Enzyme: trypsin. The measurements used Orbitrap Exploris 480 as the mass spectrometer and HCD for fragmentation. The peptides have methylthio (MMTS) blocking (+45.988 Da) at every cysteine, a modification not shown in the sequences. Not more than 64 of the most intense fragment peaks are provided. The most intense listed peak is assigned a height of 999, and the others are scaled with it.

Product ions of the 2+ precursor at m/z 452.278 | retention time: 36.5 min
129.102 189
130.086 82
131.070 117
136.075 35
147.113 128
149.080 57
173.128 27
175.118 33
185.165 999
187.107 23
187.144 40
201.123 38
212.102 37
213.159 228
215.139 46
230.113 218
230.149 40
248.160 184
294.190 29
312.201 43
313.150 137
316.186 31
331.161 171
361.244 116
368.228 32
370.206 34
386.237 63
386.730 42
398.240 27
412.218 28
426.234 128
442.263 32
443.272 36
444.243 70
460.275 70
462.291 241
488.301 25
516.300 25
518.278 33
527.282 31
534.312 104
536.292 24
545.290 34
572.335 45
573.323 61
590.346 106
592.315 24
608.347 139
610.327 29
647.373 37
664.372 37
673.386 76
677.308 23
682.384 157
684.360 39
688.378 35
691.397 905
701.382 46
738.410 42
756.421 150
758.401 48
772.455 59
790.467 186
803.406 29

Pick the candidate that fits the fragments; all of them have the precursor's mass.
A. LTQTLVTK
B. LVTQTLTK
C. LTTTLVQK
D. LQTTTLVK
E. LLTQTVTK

B

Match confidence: very strong, 99%
Assigned peaks: 147.113 y1 | 248.160 y2 | 361.244 y3 | 462.291 y4 | 590.346 y5 | 691.397 y6 | 790.467 y7 | 213.159 b2 | 442.263 b4 | 129.102 y1-H2O | 130.086 y1-NH3 | 230.149 y2-H2O | 572.335 y5-H2O | 573.323 y5-NH3 | 673.386 y6-H2O | 772.455 y7-H2O | 386.730 y7-H2O++ | 185.165 a2 | 443.272 precursor-H2O++ | 173.128 VT-CO internal | 187.144 TL-CO internal | 201.123 VT internal | 212.102 TQ-H2O internal | 215.139 TL internal | 230.113 TQ internal | 313.150 TQT-H2O internal | 316.186 TLT internal | 331.161 TQT internal | 444.243 TQTL internal